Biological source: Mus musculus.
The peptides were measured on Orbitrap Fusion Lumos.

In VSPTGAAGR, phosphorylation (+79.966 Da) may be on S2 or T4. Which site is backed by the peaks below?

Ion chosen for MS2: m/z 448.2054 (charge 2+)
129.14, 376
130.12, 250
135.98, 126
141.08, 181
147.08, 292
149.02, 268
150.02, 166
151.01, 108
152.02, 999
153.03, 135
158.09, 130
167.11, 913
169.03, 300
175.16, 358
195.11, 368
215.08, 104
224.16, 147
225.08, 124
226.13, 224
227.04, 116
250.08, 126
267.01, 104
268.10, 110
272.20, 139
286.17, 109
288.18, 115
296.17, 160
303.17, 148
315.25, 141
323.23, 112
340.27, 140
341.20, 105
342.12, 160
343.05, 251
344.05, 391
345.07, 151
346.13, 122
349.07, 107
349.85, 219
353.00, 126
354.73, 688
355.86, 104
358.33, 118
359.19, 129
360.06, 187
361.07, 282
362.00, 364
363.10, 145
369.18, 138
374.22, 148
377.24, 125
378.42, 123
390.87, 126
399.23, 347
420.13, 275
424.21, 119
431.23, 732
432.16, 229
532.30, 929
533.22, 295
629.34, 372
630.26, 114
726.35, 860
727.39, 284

The signal assigned to y6 at 532.30 and y7 at 629.34 is compatible with S2 and not with T4. Site: S2. Peptide: VS[Phospho]PTGAAGR.

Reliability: 99%
Identified fragments:
158.09,y1-17
303.17,y3
374.22,y4
399.23,precursor-98(2+)
424.21,b5-98
431.23,y5
532.30,y6
629.34,y7